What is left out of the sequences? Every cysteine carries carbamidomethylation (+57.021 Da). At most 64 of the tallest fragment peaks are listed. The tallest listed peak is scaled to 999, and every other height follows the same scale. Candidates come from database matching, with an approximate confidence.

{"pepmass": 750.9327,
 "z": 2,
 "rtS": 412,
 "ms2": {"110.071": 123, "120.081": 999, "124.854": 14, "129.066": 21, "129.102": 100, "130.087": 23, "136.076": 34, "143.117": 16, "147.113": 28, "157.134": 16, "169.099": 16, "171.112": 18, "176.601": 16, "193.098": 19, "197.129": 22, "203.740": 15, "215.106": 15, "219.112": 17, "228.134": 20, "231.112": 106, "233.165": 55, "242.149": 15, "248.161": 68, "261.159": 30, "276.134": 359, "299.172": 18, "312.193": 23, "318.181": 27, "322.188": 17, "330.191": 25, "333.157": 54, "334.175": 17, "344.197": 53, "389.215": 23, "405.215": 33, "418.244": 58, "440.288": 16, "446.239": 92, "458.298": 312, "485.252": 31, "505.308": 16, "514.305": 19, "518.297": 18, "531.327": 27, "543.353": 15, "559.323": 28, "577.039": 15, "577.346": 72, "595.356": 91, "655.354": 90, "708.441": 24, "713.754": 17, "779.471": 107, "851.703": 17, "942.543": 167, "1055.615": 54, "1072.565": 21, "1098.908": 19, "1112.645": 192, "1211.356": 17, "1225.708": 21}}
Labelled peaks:
  110.071 imm H
  120.081 imm F
  129.066 b2
  129.102 y1-H2O
  130.087 y1-NH3
  136.076 imm Y
  143.117 internal LG-CO
  147.113 y1
  171.112 internal LG
  219.112 internal AF
  233.165 internal FL-CO
  248.161 y2
  261.159 internal FL
  276.134 b3
  312.193 internal PLT
  318.181 internal FLG
  322.188 internal AIH
  334.175 internal GIY
  389.215 b4
  405.215 internal GIYA
  418.244 a5
  440.288 y4-H2O
  446.239 b5
  458.298 y4
  485.252 internal YAIH
  531.327 a6
  559.323 b6
  577.346 y5-H2O
  595.356 y5
  708.441 y6
  779.471 y7
  942.543 y8
  1055.615 y9
  1112.645 y10
  1225.708 y11
Best match: GAFLGIYAIHPLTK [99%]
PTMs: none | Formula: C73H113N17O17 | Calculated mass: 1499.8500 Da | Precursor error: +0.5 ppm | Intensity explained: 83% | Backbone bonds with an ion: 11 of 13 | Protein's organism: Helicobacter pylori | Precursor neutral mass: 1499.851 Da | Order not fixed by the main ion series: G1-A2, P11-L12

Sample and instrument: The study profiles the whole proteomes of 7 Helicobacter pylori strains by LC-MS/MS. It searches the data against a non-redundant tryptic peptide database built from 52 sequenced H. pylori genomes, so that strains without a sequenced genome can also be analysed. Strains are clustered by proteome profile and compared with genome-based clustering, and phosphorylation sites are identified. Recorded for this sample: organism: Helicobacter pylori. Proteolytic enzyme: trypsin.